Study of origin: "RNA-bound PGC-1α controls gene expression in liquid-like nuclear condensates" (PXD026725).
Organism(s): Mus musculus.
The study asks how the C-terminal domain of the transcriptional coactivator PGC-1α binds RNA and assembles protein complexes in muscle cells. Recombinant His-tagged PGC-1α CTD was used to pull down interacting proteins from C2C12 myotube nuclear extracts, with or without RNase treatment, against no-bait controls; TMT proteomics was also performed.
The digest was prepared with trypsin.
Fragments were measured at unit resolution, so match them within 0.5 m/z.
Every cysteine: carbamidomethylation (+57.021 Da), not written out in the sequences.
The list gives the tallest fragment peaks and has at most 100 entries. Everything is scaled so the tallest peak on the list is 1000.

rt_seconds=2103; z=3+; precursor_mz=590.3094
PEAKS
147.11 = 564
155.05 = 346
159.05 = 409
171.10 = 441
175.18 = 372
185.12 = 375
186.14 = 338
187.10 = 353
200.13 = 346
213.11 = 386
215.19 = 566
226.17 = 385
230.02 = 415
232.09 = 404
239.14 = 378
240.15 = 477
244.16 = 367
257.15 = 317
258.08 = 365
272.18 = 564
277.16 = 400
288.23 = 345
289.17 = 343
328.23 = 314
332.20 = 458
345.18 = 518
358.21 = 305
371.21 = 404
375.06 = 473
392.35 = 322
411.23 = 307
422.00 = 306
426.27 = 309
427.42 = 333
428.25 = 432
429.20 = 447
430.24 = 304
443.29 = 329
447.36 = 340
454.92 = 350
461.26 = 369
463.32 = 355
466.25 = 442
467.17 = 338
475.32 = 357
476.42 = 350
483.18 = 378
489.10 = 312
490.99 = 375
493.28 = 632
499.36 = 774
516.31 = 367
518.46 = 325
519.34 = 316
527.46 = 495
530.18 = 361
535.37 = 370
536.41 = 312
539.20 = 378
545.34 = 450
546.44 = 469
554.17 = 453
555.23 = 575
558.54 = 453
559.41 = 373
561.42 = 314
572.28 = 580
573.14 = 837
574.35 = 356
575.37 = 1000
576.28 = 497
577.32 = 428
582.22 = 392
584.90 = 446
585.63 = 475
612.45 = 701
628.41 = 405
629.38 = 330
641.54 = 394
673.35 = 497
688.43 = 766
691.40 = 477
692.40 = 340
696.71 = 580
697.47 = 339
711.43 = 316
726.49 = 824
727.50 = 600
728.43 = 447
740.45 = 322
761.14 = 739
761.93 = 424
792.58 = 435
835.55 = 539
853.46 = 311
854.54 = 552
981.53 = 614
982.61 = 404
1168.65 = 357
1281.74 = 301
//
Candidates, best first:
* ACQQLDAQKNIQVPR: 0.99
Modifications: only the fixed ones
Chemical formula: C73H125N25O24S
Calculated mass: 1767.9050 Da
Precursor error: +0.8 ppm
Explained intensity: 16%
Protein's organism: Mus musculus
Measured neutral mass: 1767.906 Da
Matched peaks:
175.18 → y1
232.09 → b2
272.18 → y2
332.20 → a3
371.21 → y3
499.36 → y4
527.46 → y9^2
584.90 → y10^2
612.45 → y5
641.54 → y11^2
726.49 → y6
854.54 → y7
1168.65 → y10
1281.74 → y11